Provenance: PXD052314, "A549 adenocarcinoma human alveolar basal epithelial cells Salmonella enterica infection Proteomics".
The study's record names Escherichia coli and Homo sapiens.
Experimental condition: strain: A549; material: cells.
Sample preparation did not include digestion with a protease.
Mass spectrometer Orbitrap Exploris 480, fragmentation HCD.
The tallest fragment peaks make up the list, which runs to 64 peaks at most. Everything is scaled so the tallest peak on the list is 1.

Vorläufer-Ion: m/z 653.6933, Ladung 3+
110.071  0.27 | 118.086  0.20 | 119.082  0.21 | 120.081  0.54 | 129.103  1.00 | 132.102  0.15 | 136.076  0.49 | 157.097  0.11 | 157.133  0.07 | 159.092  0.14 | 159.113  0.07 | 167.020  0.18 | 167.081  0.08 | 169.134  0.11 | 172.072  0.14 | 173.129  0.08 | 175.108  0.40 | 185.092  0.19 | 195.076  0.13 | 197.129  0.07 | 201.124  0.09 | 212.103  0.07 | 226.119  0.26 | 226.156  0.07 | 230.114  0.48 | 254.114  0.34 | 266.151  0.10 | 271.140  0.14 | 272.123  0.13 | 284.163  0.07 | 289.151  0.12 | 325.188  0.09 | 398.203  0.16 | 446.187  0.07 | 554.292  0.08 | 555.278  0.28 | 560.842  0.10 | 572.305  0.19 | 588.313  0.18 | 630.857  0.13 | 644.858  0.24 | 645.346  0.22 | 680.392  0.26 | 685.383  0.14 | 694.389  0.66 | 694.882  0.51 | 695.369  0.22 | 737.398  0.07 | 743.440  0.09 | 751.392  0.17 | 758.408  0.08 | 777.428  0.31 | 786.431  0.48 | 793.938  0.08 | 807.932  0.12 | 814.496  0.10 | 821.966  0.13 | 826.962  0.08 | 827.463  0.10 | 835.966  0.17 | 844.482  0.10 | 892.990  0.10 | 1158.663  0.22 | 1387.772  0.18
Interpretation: TQTDKALFNRLVPSVNGV (0.99)
Mods: none
Elemental formula: C86H143N25O27
Theoretical neutral mass: 1958.0585 Da
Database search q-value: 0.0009
Source protein: C-1-tetrahydrofolate synthase, cytoplasmic (MTHFD1, P11586)
Residues: 469-486
Taxon: Homo sapiens
Fragment ions:
118.086  y1
120.081  F immonium
157.097  y2-H2O
167.081  int(PS-H2O)
169.134  int(VP-CO)
172.072  int(NG)
175.108  y2
185.092  int(PS)
197.129  int(VP)
212.103  b2-H2O
230.114  b2
266.151  int(VPS-H2O)
271.140  y3-H2O
272.123  y3-NH3
284.163  int(VPS)
289.151  y3
398.203  int(PSVN)
446.187  b4
554.292  y6-H2O
555.278  y6-NH3
572.305  y6
588.313  b10²⁺
644.858  b11²⁺
685.383  b12-H2O²⁺
694.389  b12²⁺
758.408  b7
777.428  b14-H2O²⁺
786.431  b14²⁺
826.962  b15-H2O²⁺
827.463  b15-H2O²⁺ M+1
835.966  b15²⁺
892.990  b16²⁺
1387.772  b12